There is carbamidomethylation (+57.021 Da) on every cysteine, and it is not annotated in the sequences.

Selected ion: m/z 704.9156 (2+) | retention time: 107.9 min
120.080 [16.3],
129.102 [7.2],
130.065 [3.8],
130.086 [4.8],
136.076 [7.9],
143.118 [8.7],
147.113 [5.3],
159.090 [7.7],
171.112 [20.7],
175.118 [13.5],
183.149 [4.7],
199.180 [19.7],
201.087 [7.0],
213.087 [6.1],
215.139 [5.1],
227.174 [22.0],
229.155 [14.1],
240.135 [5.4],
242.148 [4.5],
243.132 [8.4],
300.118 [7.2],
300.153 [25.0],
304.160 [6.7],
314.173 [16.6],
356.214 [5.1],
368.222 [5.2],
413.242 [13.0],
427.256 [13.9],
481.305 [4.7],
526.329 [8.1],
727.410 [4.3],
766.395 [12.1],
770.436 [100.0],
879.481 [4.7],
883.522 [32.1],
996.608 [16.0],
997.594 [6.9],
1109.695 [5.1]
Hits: {"VAELLLPAAVAWR": 0.99}
Monoisotopic mass: 1407.8238 Da; Mass error: -5.1 ppm; Share of listed intensity explained: 61%; Bond coverage: 6 of 12; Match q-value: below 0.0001; Protein match: Queuosine 5'-phosphate N-glycosylase/hydrolase (Qng1, A6KAK3); Protein positions: 33-45; Organism: Rattus norvegicus; Precursor neutral mass: 1407.817 Da
Ion assignments:
175.118 y1 +R
770.436 y7
883.522 y8 +L
996.608 y9 +L
1109.695 y10 +L
171.112 b2 +VA
300.153 b3 +E
413.242 b4 +L
526.329 b5 +L
143.118 a2
201.087 internal AE
240.135 internal PAA
314.173 internal AEL
427.256 internal AELL
159.090 immonium W

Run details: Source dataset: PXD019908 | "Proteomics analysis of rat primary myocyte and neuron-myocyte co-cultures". The sample material stems from Rattus norvegicus. enzyme=trypsin. Instrument = Q Exactive.